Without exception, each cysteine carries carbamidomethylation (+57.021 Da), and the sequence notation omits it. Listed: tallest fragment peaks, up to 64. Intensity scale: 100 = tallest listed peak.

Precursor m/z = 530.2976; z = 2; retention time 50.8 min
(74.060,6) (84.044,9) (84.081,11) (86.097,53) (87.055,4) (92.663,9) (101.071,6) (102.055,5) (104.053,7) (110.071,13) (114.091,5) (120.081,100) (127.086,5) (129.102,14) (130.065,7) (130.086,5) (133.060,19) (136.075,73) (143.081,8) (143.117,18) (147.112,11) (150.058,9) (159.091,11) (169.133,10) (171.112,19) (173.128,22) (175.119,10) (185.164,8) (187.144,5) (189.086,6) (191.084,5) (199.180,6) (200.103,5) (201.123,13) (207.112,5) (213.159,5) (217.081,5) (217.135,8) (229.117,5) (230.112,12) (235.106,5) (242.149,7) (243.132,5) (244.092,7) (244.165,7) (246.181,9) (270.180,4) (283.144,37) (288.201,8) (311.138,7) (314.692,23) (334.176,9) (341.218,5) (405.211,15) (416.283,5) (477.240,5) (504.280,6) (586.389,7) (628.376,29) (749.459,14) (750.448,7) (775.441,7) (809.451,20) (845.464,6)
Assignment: FYYAVAVVK
Chance of being right: 0.75
Labelled peaks:
- 84.081: immonium K-NH3
- 120.081: immonium F
- 129.102: y1-H2O
- 130.086: y1-NH3
- 136.075: immonium Y
- 147.112: y1
- 242.149: internal AVA
- 246.181: y2
- 270.180: internal VAV
- 283.144: a2
- 311.138: b2
- 334.176: internal YAV
- 341.218: internal AVAV
- 405.211: internal YAVA
- 416.283: y4
- 586.389: y6
- 749.459: y7

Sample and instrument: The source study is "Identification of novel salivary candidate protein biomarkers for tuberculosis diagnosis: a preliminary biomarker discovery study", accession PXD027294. Material from Homo sapiens was analysed. Sample details: material: saliva. The proteins had been digested by trypsin. Precursors were fragmented using HCD; instrument: Q Exactive.